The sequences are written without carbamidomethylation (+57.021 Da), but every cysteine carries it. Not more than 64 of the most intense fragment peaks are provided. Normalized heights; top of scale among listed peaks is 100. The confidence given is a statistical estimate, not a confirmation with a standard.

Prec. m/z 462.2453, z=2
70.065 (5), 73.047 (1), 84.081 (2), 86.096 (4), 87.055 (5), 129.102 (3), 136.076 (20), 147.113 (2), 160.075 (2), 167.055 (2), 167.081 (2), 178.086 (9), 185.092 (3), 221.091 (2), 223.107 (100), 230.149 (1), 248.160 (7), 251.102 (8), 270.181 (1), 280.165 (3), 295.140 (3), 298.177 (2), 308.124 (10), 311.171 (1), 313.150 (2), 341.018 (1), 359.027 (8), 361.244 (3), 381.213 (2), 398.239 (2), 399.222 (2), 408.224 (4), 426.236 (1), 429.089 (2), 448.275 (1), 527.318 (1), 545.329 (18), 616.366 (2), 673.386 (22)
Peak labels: 223.107 a2, 673.386 y7, 136.076 Imm-Y, 545.329 y5, 308.124 b3, 251.102 b2, 248.160 y2, 70.065 Imm-P, 86.096 Imm-L/I, 361.244 y3, 185.092 int. PS, 280.165 int. PSI-H2O, 129.102 y1-H2O, 147.113 y1, 298.177 int. PSI, 221.091 int. YG, 399.222 int. PSIT, 167.081 int. PS-H2O, 313.150 int. GAPS, 616.366 y6, 84.081 Imm-K-NH3, 448.275 y4, 527.318 y5-H2O, 230.149 y2-H2O
Best hit: SYGAPSITK
Estimated probability: 0.99
Also possible: none
Mods: none | Share of listed intensity explained: 83% | Protein's organism: Helicobacter pylori | Order taken from the database: S1-Y2

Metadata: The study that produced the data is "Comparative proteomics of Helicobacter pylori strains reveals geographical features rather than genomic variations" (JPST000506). Sample conditions: organism: Helicobacter pylori. Cleaved with trypsin.